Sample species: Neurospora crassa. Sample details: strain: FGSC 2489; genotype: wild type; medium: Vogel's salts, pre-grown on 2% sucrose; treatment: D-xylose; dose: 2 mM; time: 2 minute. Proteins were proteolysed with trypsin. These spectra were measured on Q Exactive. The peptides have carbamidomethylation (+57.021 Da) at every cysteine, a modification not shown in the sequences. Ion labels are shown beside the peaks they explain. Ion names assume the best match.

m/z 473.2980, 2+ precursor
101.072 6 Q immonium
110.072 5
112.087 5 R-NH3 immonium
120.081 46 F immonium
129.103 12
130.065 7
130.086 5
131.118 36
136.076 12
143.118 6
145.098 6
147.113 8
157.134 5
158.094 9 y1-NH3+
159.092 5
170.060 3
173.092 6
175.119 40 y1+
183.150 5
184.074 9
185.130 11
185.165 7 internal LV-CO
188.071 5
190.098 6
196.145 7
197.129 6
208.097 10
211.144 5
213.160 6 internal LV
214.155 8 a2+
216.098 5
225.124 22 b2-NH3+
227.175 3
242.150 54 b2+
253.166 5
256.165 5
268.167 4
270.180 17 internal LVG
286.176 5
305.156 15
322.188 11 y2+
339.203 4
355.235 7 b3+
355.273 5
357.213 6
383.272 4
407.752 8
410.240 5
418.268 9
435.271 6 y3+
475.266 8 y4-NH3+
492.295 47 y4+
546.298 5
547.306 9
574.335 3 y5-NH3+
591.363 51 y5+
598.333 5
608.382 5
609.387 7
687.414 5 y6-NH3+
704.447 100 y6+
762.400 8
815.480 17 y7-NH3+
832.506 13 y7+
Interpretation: IQLVGIFR
Estimated confidence: 0.99
Mods: none; Monoisotopic mass: 944.5807 Da; Precursor mass error: +0.8 ppm; Explained intensity: 62%; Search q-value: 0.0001; Organism: Neurospora crassa; Observed mass: 944.581 Da; Residues whose order the peaks leave open: none